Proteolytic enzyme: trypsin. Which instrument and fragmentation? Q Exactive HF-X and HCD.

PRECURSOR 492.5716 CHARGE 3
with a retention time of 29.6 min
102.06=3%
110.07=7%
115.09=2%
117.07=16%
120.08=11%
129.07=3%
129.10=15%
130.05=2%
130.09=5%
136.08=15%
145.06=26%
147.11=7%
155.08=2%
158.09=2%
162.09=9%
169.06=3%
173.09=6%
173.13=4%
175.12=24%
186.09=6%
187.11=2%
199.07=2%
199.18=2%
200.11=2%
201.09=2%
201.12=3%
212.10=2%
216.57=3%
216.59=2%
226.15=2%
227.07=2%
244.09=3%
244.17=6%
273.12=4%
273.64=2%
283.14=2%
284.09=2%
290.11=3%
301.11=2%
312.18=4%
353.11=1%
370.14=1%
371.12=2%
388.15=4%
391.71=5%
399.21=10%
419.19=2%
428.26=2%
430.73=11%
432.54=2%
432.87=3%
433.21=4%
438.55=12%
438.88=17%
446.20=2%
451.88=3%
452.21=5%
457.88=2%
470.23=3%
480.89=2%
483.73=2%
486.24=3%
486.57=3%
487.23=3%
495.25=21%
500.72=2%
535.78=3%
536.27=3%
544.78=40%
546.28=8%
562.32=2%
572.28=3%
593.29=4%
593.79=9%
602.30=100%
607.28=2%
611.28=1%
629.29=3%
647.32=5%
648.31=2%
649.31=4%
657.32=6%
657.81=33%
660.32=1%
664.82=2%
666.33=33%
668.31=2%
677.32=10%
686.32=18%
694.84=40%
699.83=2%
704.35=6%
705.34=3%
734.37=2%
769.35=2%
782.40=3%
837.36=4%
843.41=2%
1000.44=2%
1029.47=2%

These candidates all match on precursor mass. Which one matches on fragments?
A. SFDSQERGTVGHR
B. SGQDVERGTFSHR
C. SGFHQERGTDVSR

Selected: B, SGQDVERGTFSHR. b and y ions matched to peaks: 3 for A, 16 for B and 6 for C.

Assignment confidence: 99%
Peak assignments: 102.06 (immonium E); 110.07 (immonium H); 117.07 (a2); 120.08 (immonium F); 145.06 (b2); 158.09 (y1-NH3); 175.12 (y1); 186.09 (internal GQ); 200.11 (y3(2+)); 244.09 (internal QD); 273.12 (b3); 273.64 (y4(2+)); 301.11 (internal GQD); 312.18 (y2); 370.14 (b4-H2O); 371.12 (b4-NH3); 388.15 (b4); 399.21 (y3); 430.73 (y7(2+)); 486.24 (y8-H2O(2+)); 486.57 (parent-H2O(3+)); 495.25 (y8(2+)); 535.78 (y9-H2O(2+)); 536.27 (y9-NH3(2+)); 544.78 (y9(2+)); 546.28 (y4); 593.29 (y10-H2O(2+)); 593.79 (y10-NH3(2+)); 602.30 (y10(2+)); 657.32 (y11-H2O(2+)); 657.81 (y11-NH3(2+)); 666.33 (y11(2+)); 694.84 (y12(2+)); 704.35 (y6)